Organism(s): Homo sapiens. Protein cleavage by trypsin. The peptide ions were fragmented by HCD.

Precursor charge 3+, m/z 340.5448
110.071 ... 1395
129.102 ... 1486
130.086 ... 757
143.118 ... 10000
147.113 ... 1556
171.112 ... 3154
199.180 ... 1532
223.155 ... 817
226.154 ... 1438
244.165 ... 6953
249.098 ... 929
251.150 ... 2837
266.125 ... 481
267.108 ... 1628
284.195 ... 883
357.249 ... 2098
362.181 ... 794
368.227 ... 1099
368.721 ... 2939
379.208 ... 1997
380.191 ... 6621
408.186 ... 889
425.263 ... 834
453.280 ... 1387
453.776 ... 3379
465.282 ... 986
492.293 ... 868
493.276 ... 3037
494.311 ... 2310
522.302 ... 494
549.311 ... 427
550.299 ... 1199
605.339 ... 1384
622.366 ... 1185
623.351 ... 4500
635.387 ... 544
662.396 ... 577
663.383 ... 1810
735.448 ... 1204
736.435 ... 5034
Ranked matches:
- IGLIQ[Deamidated]HLPK [0.99]
PTMs: deamidation on Q5; Formula: C48H82N12O12; Bond coverage: 8 of 8; Source protein: RING finger protein 11 (RNF11, Q9Y3C5); Residues whose order the peaks leave open: none
Marked peaks:
110.071 ... 1395 <H immonium>
129.102 ... 1486 <y1-H2O>
130.086 ... 757 <y1-NH3>
143.118 ... 10000 <a2>
147.113 ... 1556 <y1>
171.112 ... 3154 <b2>
199.180 ... 1532 <?>
223.155 ... 817 <int. HL-CO>
226.154 ... 1438 <y2-H2O>
244.165 ... 6953 <y2>
249.098 ... 929 <?>
251.150 ... 2837 <int. HL>
266.125 ... 481 <?>
267.108 ... 1628 <int. Q[Deamidated]H>
284.195 ... 883 <b3>
357.249 ... 2098 <y3>
362.181 ... 794 <?>
368.227 ... 1099 <?>
368.721 ... 2939 <y6++>
379.208 ... 1997 <?>
380.191 ... 6621 <int. IQ[Deamidated]H>
408.186 ... 889 <?>
425.263 ... 834 <y7++>
453.280 ... 1387 <?>
453.776 ... 3379 <y8++>
465.282 ... 986 <?>
492.293 ... 868 <?>
493.276 ... 3037 <int. LIQ[Deamidated]H>
494.311 ... 2310 <y4>
522.302 ... 494 <?>
549.311 ... 427 <?>
550.299 ... 1199 <?>
605.339 ... 1384 <?>
622.366 ... 1185 <?>
623.351 ... 4500 <y5>
635.387 ... 544 <a6>
662.396 ... 577 <?>
663.383 ... 1810 <b6>
735.448 ... 1204 <?>
736.435 ... 5034 <y6>